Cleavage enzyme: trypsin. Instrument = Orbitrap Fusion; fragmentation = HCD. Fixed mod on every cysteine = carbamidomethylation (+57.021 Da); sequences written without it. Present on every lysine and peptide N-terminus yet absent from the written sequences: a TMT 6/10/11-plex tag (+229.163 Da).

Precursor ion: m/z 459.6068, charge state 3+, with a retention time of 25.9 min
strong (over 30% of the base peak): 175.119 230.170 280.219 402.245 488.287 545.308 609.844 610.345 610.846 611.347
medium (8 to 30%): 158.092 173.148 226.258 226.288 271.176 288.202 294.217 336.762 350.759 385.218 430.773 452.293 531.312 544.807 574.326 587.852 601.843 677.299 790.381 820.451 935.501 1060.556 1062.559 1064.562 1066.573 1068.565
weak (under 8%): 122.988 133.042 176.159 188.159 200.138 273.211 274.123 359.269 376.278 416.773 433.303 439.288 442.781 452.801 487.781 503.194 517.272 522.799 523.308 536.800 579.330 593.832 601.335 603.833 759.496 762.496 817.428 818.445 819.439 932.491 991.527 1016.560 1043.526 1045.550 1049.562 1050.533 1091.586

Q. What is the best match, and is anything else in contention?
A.
1) KLCDNLR 99%

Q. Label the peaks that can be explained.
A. b4++ at 488.29 | y1 at 175.12 | cleaved tag at 230.17 | b5++ at 545.31 | y3 at 402.25 | b1++ at 294.22 | y6 at 790.38 | b2++ at 350.76 | y1-NH3 at 158.09 | y5 at 677.30 | b3++ at 430.77 | y3-NH3 at 385.22 | y2-NH3 at 271.18 | y2 at 288.20 | imm. C(cam) at 133.04 | y4 at 517.27 | b5-NH3++ at 536.80 | internal LCDN at 503.19

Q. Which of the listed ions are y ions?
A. y1, y2, y3, y4, y5 and y6.

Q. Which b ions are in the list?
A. b1, b2, b3, b4 and b5.

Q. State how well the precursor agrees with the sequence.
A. Taking 459.6077 as the calculated m/z, the error equals -1.9 ppm.

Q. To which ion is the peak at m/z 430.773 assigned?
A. You are looking at b3++ at m/z 430.773, which corresponds to the first 3 residues (KLC), charge 2+.